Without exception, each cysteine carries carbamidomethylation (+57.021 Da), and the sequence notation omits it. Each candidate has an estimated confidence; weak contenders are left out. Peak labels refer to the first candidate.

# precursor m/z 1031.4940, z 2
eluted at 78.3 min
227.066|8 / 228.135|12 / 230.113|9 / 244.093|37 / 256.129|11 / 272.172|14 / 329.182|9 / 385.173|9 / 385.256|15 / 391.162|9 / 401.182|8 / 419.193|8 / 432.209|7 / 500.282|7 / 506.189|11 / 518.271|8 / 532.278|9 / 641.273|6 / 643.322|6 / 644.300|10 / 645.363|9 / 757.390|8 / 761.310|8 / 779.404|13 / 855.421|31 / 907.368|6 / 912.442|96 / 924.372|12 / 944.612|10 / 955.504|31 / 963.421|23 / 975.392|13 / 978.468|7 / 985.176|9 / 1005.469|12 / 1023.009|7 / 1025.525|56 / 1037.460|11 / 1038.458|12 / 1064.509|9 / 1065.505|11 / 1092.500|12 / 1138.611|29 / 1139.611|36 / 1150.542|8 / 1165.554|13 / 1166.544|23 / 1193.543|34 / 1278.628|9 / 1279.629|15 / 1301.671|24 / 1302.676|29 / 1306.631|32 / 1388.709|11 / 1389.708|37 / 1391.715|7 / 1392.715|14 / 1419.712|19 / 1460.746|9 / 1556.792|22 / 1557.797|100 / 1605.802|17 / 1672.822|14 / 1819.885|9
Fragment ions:
- 272.172: y2 +PR
- 385.256: y3 +L
- 500.282: y4 +D
- 855.421: y7 +PEE
- 912.442: y8 +G
- 1025.525: y9 +I
- 1138.611: y10 +I
- 1301.671: y11 +Y
- 1388.709: y12 +S
- 1556.792: y14 +PA
- 244.093: b2 +DQ
- 391.162: b3 +F
- 506.189: b4 +D
- 761.310: b7 +PAS
- 924.372: b8 +Y
- 1037.460: b9 +I
- 1150.542: b10 +I
- 227.066: b2-NH3
- 256.129: PAS internal
- 419.193: PASY internal
- 532.278: PASYI internal
- 645.363: PASYII internal
- 1038.458: b9 13C
- 1139.611: y10 13C
- 1302.676: y11 13C
First choice: DQFDPASYIIGPEEDLPR
Probability correct: 99%
PTMs: none; Calculated monoisotopic mass: 2060.9691 Da; Precursor mass error: +2.1 ppm; Backbone bonds with an ion: 12 of 17; Order not fixed by the main ion series: D1-Q2, P5-A6, P12-E14, P17-R18

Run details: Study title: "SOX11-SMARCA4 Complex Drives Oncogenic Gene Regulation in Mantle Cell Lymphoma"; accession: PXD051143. Sample from Homo sapiens. Sample details: strain: JVM2; material: nuclear protein extract; genotype: BioID2 only (control); treatment: doxycycline 0.1 ug/mL and biotin 50 uM; time: 24 h; extract: streptavidin pull-down of biotinylated proteins. Protein digestion was performed with trypsin. Spectra from Orbitrap Fusion Lumos, fragmentation method HCD.